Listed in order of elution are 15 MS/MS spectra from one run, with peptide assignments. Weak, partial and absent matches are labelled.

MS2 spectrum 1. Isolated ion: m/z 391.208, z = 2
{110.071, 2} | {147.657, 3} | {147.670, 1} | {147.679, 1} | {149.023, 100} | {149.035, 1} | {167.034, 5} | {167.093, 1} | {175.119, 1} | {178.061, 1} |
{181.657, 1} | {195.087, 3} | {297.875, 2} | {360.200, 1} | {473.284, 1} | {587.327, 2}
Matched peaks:
- 175.119: y1 +R
- 360.200: y4 +AGG
- 473.284: y5 +L
- 587.327: y6 +N
- 195.087: b2 +GH
- 167.093: a2
- 110.071: imm H
Assignment: GHNLAGGR (90%)

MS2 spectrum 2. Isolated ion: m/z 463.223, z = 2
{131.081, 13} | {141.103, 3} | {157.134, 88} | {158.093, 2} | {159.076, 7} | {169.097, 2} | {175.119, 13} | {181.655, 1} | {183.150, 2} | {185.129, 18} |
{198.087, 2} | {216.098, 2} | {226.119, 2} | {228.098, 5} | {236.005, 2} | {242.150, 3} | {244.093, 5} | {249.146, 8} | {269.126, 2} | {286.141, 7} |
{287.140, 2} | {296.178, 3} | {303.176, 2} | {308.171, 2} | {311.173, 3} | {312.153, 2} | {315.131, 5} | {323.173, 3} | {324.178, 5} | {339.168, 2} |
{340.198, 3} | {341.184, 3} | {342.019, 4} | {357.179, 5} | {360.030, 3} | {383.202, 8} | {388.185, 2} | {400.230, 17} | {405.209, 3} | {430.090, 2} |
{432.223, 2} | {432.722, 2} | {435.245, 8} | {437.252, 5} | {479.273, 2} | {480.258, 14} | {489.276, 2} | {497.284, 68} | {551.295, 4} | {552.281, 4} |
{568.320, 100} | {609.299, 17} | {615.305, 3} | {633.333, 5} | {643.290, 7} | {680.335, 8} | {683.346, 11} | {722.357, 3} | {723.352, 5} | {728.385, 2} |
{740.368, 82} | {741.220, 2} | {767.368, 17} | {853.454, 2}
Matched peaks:
- 175.119: y1 +R
- 405.209: y3 +TE
- 552.281: y4 +F
- 609.299: y5 +G
- 680.335: y6 +A
- 767.368: y7 +S
- 159.076: b2 +SA
- 158.093: y1-NH3
- 388.185: y3-NH3
- 228.098: b3-H2O
- 131.081: a2
Assignment: SASAGFTER (90%)
Apparently also in the isolation window: ALGDAPPQR, charge 2, m/z 462.75; its peaks: b2 185.129, b3 242.150, y2 303.176, b4 357.179, y3 400.230, y4 497.284, y5 568.320, y6 683.346, y7 740.368, y8 853.454

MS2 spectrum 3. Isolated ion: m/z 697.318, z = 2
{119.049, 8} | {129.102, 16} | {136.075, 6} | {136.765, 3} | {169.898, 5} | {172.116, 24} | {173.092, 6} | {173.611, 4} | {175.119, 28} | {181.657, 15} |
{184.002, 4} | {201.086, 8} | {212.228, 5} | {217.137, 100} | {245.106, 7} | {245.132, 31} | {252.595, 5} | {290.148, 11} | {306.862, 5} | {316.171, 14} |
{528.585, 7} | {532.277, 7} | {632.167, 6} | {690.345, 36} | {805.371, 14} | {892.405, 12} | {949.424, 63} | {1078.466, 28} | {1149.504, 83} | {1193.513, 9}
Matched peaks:
- 175.119: y1 +R
- 290.148: y2 +D
- 532.277: y4 +EI
- 690.345: y6 +GT
- 805.371: y7 +D
- 892.405: y8 +S
- 949.424: y9 +G
- 1078.466: y10 +E
- 1149.504: y11 +A
- 245.132: b2 +MI
- 316.171: b3 +A
- 217.137: a2
- 173.092: int AE-CO
- 201.086: int AE
Assignment: MIAEGSDGTEIDR (99%)

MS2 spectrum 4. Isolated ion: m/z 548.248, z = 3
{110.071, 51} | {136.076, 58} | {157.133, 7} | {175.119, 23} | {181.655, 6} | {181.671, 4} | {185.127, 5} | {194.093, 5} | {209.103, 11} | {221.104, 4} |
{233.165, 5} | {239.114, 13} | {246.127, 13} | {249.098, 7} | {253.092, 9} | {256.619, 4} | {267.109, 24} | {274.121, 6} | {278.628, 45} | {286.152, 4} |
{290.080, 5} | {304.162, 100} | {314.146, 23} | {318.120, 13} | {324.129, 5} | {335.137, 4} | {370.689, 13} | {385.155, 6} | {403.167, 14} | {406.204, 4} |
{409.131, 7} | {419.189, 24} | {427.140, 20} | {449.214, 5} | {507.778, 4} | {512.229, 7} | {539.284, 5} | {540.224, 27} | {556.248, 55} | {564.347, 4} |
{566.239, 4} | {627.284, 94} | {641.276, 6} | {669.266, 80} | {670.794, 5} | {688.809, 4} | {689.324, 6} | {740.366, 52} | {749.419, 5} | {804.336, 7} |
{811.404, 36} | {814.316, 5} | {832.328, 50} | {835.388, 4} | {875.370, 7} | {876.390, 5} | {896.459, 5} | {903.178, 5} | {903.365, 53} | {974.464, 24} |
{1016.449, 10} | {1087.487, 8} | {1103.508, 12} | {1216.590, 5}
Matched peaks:
- 175.119: y1 +R
- 304.162: y2 +E
- 419.189: y3 +D
- 556.248: y4 +H
- 278.628: y4^2
- 627.284: y5 +A
- 314.146: y5^2
- 740.366: y6 +L
- 370.689: y6^2
- 811.404: y7 +A
- 406.204: y7^2
- 974.464: y8 +Y
- 1103.508: y9 +E
- 1216.590: y10 +L
- 688.809: y11^2 +C(+57.02)
- 267.109: b2 +HE
- 427.140: b3 +C(+57.02)
- 540.224: b4 +L
- 669.266: b5 +E
- 335.137: b5^2
- 832.328: b6 +Y
- 903.365: b7 +A
- 1016.449: b8 +L
- 1087.487: b9 +A
- 286.152: y2-H2O
- 249.098: b2-H2O
- 409.131: b3-H2O
- 814.316: b6-H2O
- 239.114: a2
- 512.229: a4
- 641.276: a5
- 804.336: a6
- 875.370: a7
- 157.133: int AL-CO
- 185.127: int AL
- 209.103: int AH
- 246.127: int C(+57.02)L-CO
- 253.092: int HD
- 274.121: int C(+57.02)L
- 290.080: int EC(+57.02)
- 324.129: int AHD
- 385.155: int EC(+57.02)L-H2O
- 403.167: int EC(+57.02)L
- 110.071: imm H
- 136.076: imm Y
Assignment: HEC(+57.02)LEYALAHDER (99%)

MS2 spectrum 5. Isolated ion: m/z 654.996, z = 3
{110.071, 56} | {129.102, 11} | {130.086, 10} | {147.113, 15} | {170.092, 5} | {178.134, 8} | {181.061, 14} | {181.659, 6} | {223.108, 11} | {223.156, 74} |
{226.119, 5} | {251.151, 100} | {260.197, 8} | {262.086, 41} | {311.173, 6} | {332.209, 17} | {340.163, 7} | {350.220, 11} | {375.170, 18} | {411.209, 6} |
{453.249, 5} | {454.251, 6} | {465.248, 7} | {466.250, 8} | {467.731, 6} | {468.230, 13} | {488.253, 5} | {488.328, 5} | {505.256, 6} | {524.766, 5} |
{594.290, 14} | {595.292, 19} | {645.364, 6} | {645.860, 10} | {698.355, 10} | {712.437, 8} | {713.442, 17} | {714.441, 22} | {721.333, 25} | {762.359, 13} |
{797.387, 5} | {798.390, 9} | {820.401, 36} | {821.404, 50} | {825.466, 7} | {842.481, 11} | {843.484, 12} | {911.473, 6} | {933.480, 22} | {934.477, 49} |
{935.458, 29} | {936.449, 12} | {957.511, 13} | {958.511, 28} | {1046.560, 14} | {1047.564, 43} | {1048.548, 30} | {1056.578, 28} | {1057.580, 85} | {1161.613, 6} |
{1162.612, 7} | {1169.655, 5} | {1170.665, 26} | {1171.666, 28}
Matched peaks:
- 762.359: y7
- 821.404: b17^2
- 698.355: y7-CH4SO
- 223.108: a2
- 110.071: imm H
Assignment: SYTLTGTGHAVIPGQTGM(+15.99)R (60%); alternatively TGDTHEVHERAASRQLR (5%)
Apparently also in the isolation window: NM(+15.99)LLVSEC(+57.02)VAR, charge 2, m/z 654.33; its peaks: b2 262.086, b3 375.170, b4 488.253, y4 505.256, y6 721.333, y7 820.401, y8 933.480, y9 1046.560

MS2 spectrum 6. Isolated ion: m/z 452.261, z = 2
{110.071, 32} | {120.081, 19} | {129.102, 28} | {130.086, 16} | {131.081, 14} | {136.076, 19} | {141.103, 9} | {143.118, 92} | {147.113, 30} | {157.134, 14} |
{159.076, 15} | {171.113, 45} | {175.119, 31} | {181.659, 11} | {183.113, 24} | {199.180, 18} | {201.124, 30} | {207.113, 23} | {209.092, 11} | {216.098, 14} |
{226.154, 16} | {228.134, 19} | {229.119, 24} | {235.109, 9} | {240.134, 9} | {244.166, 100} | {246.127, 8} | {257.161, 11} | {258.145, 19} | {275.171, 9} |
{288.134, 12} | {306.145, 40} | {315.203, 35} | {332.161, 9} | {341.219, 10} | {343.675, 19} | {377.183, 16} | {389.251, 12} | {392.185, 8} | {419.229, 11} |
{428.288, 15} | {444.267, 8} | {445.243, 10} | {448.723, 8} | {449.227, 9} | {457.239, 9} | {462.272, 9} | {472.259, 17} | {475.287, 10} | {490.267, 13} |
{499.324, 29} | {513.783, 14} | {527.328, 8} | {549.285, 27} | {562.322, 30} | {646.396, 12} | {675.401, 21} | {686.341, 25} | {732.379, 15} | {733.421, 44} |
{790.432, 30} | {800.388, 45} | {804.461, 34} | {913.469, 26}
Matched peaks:
- 147.113: y1 +K
- 275.171: y2 +Q
- 475.287: y4 +SL
- 562.322: y5 +S
- 675.401: y6 +L
- 790.432: y7 +D
- 229.119: b2 +LD
- 129.102: y1-H2O
- 130.086: y1-NH3
- 257.161: y2-H2O
- 258.145: y2-NH3
- 201.124: a2
Assignment: LDLSSLQK (99%)
Apparently also in the isolation window: TGGLLLNHC(+57.02)ITR, charge 3, m/z 452.25; its peaks: b2 159.076, y1 175.119, b3 216.098, y3 389.251, y4 549.285, y5 686.341, y6 800.388, y7 913.469

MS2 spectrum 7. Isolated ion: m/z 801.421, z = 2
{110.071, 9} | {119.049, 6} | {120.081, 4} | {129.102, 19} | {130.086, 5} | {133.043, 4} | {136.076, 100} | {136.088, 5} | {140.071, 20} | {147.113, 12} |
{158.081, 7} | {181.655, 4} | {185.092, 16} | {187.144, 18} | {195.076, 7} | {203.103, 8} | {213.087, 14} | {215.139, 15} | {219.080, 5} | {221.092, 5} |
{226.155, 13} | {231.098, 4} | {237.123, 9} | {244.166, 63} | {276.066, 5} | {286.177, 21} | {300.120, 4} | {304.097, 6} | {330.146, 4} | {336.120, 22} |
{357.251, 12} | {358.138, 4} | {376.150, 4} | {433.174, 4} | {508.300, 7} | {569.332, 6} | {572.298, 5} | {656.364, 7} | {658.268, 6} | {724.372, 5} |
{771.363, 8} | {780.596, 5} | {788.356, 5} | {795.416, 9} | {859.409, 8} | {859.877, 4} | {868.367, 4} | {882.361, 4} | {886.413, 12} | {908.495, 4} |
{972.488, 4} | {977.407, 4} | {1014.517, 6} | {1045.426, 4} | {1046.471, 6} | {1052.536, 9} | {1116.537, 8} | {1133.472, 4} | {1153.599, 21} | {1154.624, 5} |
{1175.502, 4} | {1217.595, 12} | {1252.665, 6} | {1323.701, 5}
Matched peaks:
- 572.298: y4
- 859.409: y7 +ATD
- 972.488: y8 +I
- 1116.537: y10 +GS
- 1217.595: y11 +T
- 215.139: b2 +TI
- 286.177: b3 +A
- 508.300: y4-CH4SO
- 724.372: y6-CH4SO
- 795.416: y7-CH4SO
- 908.495: y8-CH4SO
- 1153.599: y11-CH4SO
- 1252.665: y12-CH4SO
- 1323.701: y13-CH4SO
- 187.144: a2
- 110.071: imm H
Assignment: TIAVTGSIATDHLM(+15.99)R (99%)

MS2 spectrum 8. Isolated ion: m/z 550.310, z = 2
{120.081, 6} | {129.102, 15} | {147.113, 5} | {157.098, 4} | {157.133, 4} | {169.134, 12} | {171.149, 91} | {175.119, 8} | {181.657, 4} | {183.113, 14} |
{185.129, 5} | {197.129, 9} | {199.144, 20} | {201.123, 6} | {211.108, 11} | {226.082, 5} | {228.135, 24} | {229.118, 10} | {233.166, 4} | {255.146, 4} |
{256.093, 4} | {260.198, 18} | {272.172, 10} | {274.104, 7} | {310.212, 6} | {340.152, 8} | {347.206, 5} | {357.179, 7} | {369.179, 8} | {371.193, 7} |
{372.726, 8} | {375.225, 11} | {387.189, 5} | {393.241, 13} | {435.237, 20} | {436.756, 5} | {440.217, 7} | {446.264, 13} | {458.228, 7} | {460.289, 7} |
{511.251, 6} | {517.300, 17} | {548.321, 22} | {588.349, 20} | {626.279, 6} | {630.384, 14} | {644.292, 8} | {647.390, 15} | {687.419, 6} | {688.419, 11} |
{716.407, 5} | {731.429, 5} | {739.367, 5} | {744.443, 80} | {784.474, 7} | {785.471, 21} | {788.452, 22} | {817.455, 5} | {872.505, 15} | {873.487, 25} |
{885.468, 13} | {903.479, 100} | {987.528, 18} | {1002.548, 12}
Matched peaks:
- 175.119: y1 +R
- 347.206: y3 +TA
- 460.289: y4 +L
- 588.349: y5 +Q
- 687.419: y6 +V
- 784.474: y7 +P
- 229.118: b2 +LD
- 211.108: b2-H2O
- 201.123: a2
Assignment: LDSPVQLTAR (90%)
Apparently also in the isolation window: LNEPVIYPR, charge 2, m/z 550.81; its peaks: b2 228.135, y2 272.172, b3 357.179, y3 435.237, y4 548.321, y5 647.390, y6 744.443, y7 873.487, y8 987.528

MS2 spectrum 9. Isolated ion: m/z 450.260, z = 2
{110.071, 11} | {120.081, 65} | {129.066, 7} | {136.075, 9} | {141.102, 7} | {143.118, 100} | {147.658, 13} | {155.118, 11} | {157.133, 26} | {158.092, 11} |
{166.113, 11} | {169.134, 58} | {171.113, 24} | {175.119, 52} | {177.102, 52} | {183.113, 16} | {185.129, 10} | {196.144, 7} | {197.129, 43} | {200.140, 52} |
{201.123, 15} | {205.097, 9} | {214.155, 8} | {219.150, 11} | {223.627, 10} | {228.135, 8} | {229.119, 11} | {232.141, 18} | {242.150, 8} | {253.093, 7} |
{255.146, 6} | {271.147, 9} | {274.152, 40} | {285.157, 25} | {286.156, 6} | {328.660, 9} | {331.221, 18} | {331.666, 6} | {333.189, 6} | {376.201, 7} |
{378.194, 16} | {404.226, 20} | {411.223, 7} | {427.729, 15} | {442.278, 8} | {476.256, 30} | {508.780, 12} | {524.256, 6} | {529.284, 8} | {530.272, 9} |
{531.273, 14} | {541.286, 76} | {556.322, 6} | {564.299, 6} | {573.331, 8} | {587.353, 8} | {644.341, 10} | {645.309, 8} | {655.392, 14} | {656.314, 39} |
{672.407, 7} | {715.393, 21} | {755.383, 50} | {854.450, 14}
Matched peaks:
- 175.119: y1 +R
- 531.273: y4 +C(+57.02)VP
- 715.393: y6 +AL
- 185.129: b2 +AL
- 529.284: b5 +ALC(+57.02)
- 158.092: y1-NH3
- 255.146: y2-NH3
- 157.133: a2
Assignment: ALALC(+57.02)VPR (90%)
Apparently also in the isolation window: GINIPVVDHATGR, charge 3, m/z 450.25; its peaks: b2 171.113, y2 232.141, b3 285.157, y3 333.189, y4 404.226, y5 541.286, y6 656.314, y7 755.383, y8 854.450

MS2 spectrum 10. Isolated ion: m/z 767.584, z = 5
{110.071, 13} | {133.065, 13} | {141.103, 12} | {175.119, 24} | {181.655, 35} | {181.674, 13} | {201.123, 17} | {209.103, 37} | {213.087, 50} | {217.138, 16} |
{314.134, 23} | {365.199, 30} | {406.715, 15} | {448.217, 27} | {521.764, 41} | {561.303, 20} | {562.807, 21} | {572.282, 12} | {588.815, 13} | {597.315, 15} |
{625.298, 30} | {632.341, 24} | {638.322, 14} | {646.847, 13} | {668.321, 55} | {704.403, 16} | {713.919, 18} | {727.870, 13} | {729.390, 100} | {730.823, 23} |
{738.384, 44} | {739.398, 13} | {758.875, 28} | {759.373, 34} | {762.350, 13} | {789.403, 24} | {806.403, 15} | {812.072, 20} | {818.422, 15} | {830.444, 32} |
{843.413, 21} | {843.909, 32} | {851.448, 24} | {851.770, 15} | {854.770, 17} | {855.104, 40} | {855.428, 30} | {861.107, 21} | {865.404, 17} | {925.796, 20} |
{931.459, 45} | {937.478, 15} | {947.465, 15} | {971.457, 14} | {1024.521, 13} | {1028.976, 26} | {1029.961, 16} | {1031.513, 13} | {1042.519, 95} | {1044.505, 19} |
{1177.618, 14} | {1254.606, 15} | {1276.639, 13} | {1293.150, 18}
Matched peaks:
- 175.119: y1 +R
- 448.217: y4 +TGD
- 561.303: y5 +L
- 632.341: y6 +A
- 729.390: y7 +P
- 365.199: y7^2
- 830.444: y8 +T
- 1042.519: y10 +PD
- 521.764: y10^2
- 1254.606: y12 +PD
- 209.103: b2 +HA
- 625.298: b6
- 738.384: b7 +L
- 931.459: b27^3
- 406.715: y8-H2O^2
- 1024.521: y10-H2O
- 597.315: b12-H2O^2
- 646.847: b13-H2O^2
- 201.123: int TV
- 213.087: int PD
- 314.134: int PDT
- 110.071: imm H
Assignment: HATVTDLLGTTTVAAAHHPHGYLSQPDPDTPALTGDR (90%)

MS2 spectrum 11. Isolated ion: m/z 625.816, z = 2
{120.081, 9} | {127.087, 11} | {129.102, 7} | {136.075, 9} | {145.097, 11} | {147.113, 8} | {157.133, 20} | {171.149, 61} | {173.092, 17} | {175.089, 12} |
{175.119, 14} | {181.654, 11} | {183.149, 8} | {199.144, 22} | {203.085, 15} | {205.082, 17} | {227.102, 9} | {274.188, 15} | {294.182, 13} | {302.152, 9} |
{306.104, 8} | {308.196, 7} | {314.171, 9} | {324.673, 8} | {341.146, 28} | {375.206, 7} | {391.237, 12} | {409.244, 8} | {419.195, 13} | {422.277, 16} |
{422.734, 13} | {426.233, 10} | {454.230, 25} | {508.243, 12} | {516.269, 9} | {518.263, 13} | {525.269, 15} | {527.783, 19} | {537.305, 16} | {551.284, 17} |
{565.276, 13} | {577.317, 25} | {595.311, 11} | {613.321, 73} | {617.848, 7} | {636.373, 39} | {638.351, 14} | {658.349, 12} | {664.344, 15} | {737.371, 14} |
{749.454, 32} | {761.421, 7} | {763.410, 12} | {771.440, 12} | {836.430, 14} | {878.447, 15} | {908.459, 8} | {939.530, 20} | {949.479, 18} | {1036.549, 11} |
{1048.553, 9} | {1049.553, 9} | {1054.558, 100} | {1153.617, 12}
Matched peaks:
- 175.119: y1 +R
- 508.243: y4 +EFG
- 565.276: y5 +G
- 664.344: y6 +V
- 763.410: y7 +V
- 878.447: y8 +D
- 949.479: y9 +A
- 1048.553: y10 +V
- 203.085: b2 +AM
- 302.152: b3 +V
- 516.269: y10-NH3^2
- 175.089: a2
- 120.081: imm F
- 1049.553: y10 iso1
Assignment: AMVADVVGEFGR (99%)

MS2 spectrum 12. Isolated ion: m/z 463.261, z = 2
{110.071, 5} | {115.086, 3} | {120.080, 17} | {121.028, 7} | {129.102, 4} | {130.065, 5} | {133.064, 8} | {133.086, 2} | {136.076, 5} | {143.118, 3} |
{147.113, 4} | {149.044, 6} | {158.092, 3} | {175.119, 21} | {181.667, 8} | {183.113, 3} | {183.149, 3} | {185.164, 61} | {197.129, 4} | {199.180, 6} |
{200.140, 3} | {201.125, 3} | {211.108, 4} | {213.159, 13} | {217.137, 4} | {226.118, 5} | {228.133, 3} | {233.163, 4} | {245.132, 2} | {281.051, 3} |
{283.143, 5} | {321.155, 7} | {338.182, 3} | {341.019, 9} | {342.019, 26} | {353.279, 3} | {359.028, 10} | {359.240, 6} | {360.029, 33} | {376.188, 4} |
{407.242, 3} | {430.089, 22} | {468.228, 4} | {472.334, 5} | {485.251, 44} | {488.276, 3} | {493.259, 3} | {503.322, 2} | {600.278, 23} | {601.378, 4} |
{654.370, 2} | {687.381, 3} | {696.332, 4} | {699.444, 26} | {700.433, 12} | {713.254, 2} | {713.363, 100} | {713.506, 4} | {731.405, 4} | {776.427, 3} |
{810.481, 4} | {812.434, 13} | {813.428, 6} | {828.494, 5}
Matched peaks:
- 175.119: y1 +R
- 338.182: y2 +Y
- 485.251: y3 +F
- 600.278: y4 +D
- 713.363: y5 +L
- 812.434: y6 +V
- 213.159: b2 +LV
- 158.092: y1-NH3
- 321.155: y2-NH3
- 468.228: y3-NH3
- 696.332: y5-NH3
- 185.164: a2
- 376.188: int LDF
- 120.080: imm F
- 136.076: imm Y
Assignment: LVLDFYR (99%)

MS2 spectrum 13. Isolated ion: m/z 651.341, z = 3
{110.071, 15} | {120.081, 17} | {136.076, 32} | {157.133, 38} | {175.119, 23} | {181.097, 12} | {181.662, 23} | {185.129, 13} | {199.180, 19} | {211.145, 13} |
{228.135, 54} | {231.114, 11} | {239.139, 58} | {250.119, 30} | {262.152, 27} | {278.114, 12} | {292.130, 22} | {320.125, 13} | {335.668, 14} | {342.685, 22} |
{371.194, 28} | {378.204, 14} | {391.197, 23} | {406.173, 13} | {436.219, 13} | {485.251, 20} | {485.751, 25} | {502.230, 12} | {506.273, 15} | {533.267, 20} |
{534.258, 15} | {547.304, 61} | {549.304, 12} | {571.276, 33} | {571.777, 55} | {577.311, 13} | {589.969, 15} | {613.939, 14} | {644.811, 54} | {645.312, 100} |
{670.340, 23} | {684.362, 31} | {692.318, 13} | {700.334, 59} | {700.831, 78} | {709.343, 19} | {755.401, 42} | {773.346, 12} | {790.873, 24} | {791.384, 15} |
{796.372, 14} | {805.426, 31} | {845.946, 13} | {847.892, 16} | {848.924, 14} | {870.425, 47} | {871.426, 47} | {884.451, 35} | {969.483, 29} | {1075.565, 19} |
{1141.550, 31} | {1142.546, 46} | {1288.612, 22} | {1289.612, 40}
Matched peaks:
- 175.119: y1 +R
- 262.152: y2 +S
- 533.267: y5 +GVD
- 335.668: y6^2 +H
- 848.924: y15^2
- 884.451: y16^2 +A
- 589.969: y16^3
- 185.129: b2 +AI
- 371.194: b4 +AD
- 845.946: b16^2
- 157.133: a2
- 110.071: imm H
Assignment: AIADEIKADILEHGVDSR (90%)
Apparently also in the isolation window: LINGVDLAAM(+15.99)LR, charge 2, m/z 651.37; its peaks: y4 506.273, y5 577.311, y7 805.426, y10 1075.565

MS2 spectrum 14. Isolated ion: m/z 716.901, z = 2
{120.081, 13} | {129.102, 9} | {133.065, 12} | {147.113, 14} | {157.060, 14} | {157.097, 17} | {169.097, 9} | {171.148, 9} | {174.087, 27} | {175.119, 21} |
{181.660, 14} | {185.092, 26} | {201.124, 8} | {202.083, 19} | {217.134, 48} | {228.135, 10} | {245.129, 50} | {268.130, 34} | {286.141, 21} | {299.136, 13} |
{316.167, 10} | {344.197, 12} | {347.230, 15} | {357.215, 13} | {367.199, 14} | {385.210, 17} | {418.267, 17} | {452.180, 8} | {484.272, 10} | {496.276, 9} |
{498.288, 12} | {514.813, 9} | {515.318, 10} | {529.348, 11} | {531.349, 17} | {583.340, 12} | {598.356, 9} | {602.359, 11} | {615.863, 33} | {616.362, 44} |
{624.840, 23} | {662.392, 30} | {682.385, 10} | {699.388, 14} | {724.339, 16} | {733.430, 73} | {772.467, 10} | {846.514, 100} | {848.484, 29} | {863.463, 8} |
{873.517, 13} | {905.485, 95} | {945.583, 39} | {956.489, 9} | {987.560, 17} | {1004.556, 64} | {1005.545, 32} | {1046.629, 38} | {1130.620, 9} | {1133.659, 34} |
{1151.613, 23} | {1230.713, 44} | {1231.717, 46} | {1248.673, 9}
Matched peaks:
- 175.119: y1 +R
- 529.348: y5
- 905.485: y9
- 1004.556: y10 +V
- 1151.613: y11 +F
- 1248.673: y12 +P
- 624.840: y12^2
- 120.081: imm F
Assignment: LAPFVGGFDLAAVR (90%)
Apparently also in the isolation window: NSPSTVLAMLATVK, charge 2, m/z 716.40; its peaks: y1 147.113, b2 202.083, b3 299.136, y3 347.230, y4 418.267, y5 531.349, y6 662.392, y7 733.430, y8 846.514, y9 945.583, y10 1046.629, y11 1133.659, y12 1230.713

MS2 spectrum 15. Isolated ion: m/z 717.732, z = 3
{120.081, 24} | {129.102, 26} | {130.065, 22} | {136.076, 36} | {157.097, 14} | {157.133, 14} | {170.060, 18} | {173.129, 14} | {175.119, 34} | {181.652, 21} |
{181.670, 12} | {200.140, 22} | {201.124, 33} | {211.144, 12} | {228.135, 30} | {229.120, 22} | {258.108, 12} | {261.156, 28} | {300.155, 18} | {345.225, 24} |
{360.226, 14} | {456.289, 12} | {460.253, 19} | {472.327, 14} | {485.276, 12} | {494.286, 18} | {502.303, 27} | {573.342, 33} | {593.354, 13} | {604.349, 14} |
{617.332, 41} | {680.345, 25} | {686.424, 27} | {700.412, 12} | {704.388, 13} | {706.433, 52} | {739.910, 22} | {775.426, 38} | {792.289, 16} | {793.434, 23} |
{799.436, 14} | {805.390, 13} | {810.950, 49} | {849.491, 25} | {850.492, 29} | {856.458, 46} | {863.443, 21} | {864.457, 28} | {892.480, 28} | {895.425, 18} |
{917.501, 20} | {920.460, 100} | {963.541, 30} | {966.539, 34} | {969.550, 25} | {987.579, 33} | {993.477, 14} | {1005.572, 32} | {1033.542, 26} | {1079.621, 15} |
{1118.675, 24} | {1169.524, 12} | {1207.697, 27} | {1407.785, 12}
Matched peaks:
- 261.156: y3 +GGK
- 360.226: y4 +V
- 502.303: y6 +AA
- 617.332: y7 +D
- 863.443: y9 +M(+15.99)V
- 920.460: y10 +G
- 1033.542: y11 +L
- 157.097: b2 +GV
- 456.289: b5 +SIV
- 593.354: b6 +H
- 706.433: b7 +L
- 1005.572: b10 +PTT
- 1118.675: b11 +L
- 485.276: y6-NH3
- 300.155: y7-H2O^2
- 799.436: y9-CH4SO
- 856.458: y10-CH4SO
- 969.550: y11-CH4SO
- 987.579: b10-H2O
- 494.286: b10-H2O^2
- 129.102: a2
- 228.135: int AVG
Assignment: GVSIVHLPTTLLGM(+15.99)VDAAVGGK (99%)

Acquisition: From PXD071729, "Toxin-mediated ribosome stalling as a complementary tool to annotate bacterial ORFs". organism=Mycobacterium tuberculosis H37Rv. The protein sample was treated with trypsin for digestion. What were the spectra measured on? Orbitrap Eclipse.